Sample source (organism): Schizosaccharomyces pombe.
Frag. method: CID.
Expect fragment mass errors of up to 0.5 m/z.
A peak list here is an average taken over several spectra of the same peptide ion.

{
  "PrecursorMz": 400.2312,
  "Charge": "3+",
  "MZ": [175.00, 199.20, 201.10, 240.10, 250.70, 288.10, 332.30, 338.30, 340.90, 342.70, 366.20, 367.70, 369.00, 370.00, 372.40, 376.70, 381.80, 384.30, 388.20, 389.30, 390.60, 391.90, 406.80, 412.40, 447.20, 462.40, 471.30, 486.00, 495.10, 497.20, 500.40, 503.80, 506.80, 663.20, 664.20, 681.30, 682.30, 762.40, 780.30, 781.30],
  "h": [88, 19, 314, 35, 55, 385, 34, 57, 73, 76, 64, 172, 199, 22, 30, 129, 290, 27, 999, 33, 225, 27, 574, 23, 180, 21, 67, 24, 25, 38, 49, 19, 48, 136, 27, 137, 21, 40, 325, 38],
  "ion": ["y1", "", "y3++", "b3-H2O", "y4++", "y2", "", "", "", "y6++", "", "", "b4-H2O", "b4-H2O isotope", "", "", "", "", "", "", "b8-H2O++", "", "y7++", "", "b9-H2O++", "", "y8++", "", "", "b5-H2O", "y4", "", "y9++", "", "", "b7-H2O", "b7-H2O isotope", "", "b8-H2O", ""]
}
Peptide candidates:
- EGAEKPSVLIR [0.99]
PTMs: none
Matched intensity: 55%
Bonds covered: 8 of 10
Protein match: C-22 sterol desaturase ERG5 (erg5, O13820)
Order not shown by the fragments: E1-G2, P6-S7